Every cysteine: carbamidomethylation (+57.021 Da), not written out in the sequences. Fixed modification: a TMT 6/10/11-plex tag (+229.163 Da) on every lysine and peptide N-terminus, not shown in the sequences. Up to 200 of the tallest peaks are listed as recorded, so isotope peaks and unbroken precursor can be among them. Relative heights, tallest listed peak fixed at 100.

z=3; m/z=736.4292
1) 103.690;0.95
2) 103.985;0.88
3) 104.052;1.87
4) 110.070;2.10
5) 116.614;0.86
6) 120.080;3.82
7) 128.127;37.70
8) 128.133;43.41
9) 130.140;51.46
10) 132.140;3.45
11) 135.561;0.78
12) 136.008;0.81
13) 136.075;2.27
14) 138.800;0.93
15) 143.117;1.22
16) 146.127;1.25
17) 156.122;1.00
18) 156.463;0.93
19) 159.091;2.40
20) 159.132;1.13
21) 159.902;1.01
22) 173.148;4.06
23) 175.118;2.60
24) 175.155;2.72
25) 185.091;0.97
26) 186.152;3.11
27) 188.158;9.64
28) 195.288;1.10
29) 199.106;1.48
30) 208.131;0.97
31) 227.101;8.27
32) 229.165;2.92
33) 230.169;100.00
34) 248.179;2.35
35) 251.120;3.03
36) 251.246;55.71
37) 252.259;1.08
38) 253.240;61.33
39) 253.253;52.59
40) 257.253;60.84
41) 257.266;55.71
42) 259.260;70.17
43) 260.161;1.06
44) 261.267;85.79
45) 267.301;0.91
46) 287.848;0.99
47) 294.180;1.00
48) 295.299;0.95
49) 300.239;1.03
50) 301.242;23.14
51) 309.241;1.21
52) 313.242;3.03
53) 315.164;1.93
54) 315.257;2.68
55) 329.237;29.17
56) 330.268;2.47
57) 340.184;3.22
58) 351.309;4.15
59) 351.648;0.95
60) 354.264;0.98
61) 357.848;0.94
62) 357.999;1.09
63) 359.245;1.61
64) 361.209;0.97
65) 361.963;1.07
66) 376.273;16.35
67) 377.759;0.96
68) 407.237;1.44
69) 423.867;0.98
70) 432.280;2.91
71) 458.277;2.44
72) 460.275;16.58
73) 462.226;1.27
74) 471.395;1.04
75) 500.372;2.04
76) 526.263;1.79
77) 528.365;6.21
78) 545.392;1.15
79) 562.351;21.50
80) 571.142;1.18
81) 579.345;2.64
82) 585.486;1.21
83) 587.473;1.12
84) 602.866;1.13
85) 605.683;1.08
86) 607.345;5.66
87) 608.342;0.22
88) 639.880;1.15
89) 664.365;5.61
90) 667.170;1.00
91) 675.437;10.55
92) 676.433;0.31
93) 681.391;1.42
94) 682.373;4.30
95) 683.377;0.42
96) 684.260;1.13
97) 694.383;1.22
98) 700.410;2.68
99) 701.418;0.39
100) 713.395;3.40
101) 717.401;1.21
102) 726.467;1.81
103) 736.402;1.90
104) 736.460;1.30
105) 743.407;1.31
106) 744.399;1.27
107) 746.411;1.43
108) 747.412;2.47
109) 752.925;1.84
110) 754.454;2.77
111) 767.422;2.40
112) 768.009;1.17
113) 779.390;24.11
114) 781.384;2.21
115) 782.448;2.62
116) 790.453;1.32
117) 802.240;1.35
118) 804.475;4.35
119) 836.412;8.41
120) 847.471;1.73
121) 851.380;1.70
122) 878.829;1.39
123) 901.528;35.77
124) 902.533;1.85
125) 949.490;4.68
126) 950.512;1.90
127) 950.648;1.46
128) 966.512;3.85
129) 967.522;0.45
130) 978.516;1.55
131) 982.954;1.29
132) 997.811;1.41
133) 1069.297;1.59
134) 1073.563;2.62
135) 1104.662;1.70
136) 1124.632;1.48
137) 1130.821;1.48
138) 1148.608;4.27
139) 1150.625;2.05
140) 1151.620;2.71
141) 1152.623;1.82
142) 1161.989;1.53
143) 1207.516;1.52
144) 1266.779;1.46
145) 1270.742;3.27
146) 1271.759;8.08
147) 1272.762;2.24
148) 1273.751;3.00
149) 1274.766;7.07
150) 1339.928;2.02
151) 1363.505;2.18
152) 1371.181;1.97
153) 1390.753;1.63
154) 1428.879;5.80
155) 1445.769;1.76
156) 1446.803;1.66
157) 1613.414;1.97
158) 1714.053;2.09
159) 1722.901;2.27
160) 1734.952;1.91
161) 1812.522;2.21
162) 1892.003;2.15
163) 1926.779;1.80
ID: VMFGN[Deamidated]GLKPEIWK [confident]
Modifications: deamidation on N5
Theoretical neutral mass: 2206.2793 Da
Bond coverage: 12 of 12
Order not fixed by the main ion series: none
Annotated peaks: 376.273 = y1 | 562.351 = y2 | 675.437 = y3 | 804.475 = y4 | 901.528 = y5 | 1428.879 = y8 | 329.237 = b1 | 460.275 = b2 | 607.345 = b3 | 664.365 = b4 | 779.390 = b5 | 836.412 = b6 | 949.490 = b7 | 359.245 = y1-NH3 | 301.242 = a1 | 432.280 = a2 | 579.345 = a3 | 340.184 = int PEI | 526.263 = int PEIW | 528.365 = int GLK | 104.052 = Imm-M | 120.080 = Imm-F | 159.091 = Imm-W | 230.169 = cleaved tag | 128.127 = reporter ion | 128.133 = reporter ion | 130.140 = reporter ion | 902.533 = y5 M+1

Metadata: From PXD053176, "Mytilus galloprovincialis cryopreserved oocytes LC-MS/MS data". Organism of origin: Mytilus galloprovincialis. The study tests how two cryoprotectants, dimethyl sulfoxide and ethylene glycol, affect Mediterranean mussel oocytes, either alone with flash freezing or followed by monitored slow freezing, against seawater controls. Oocytes from four females were split into five treatments. The 20 samples were TMT-labelled and pooled, so each run holds a mix of conditions. The sample: material: oocytes; multiplexed conditions: seawater control, DMSO 1.5 M, ethylene glycol 1.5 M, each cryoprotectant with flash freezing or monitored slow freezing; fraction: 7. The digest was prepared with trypsin. Run on LTQ Orbitrap Elite.